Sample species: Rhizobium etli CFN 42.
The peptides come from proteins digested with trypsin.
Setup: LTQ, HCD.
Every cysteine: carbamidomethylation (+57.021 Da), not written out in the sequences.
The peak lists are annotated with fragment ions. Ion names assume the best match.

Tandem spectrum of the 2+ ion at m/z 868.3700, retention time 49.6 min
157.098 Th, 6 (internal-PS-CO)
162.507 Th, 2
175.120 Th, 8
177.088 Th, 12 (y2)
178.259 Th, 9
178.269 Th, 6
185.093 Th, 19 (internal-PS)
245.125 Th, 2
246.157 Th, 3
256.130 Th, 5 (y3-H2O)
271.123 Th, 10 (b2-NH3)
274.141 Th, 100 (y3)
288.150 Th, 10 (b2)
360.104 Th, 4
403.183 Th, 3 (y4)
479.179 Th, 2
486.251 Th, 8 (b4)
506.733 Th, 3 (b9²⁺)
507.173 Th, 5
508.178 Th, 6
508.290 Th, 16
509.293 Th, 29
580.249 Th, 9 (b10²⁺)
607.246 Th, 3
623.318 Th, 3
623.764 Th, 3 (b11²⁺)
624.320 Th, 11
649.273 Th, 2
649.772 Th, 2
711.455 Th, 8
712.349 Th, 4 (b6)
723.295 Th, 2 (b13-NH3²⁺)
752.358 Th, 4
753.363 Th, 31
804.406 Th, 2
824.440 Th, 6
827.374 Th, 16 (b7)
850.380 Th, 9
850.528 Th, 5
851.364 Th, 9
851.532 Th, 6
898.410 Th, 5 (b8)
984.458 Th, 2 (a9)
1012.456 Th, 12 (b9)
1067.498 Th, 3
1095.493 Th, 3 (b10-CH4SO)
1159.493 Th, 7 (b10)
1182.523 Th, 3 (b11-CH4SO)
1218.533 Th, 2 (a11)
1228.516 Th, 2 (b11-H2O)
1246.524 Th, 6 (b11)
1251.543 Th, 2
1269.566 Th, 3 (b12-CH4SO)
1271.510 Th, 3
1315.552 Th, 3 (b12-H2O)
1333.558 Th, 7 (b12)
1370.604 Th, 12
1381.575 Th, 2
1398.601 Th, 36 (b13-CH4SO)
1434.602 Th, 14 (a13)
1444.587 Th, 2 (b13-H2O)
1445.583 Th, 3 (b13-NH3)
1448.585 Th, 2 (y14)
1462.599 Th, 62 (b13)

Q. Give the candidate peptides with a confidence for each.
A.
1) MRPTPEDANM[Oxidation]SSEPSA (0.99)

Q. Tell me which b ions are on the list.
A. b2, b4, b6, b7, b8, b9, b10, b11, b12 and b13.

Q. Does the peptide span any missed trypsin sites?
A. Zero missed sites.

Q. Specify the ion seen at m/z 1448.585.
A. The identity of the m/z 1448.585 peak is y14: the last 14 residues (PTPEDANMSSEPSA), charge 1+.